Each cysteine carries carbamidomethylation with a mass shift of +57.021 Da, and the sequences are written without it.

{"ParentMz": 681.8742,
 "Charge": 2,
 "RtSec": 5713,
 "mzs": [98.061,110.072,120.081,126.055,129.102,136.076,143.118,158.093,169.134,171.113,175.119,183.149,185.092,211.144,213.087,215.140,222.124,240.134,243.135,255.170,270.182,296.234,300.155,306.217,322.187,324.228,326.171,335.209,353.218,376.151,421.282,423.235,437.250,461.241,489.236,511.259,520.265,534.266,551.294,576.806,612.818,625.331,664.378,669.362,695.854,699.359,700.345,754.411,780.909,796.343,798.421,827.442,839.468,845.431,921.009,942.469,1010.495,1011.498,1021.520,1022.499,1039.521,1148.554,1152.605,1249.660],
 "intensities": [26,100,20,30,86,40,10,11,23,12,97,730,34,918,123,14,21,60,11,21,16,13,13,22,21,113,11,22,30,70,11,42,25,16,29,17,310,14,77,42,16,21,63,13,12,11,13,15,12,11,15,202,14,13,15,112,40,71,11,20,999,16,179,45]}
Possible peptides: {"LPLPDYIQTFR": "99%"}
Chemical formula: C65H99N15O17; Intensity explained: 84%; Bond coverage: 10 of 10; Taxon: Paracoccus denitrificans; Order not shown by the fragments: none
Fragment matches:
120.081: imm(F)
136.076: imm(Y)
158.093: y1-17
175.119: y1
183.149: a2
185.092: PD-28 internal
211.144: b2
213.087: PD internal
296.234: a3
306.217: b3-18
322.187: y2
324.228: b3
326.171: LPD internal
376.151: PDY internal
421.282: b4
423.235: y3
489.236: LPDY internal
511.259: y8-18(2+)
520.265: y8(2+)
534.266: y4-17
551.294: y4
576.806: y9(2+)
625.331: y10(2+)
664.378: y5
827.442: y6
942.469: y7
1021.520: y8-18
1022.499: y8-17
1039.521: y8
1152.605: y9
1249.660: y10

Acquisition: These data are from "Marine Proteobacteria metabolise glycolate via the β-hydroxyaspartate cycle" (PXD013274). This sample is of Paracoccus denitrificans PD1222 origin. The study asks how marine Proteobacteria assimilate glyoxylate derived from glycolate, and proposes the β-hydroxyaspartate cycle. The proteome of Paracoccus denitrificans grown on glycolate was compared with growth on succinate, with four replicate cultures per carbon source. The sample: strain: PD1222; material: cells; time: mid-exponential phase; extract: SDS lysate, tryptic peptides (SP3). Cleavage enzyme: trypsin. Recorded on Q Exactive.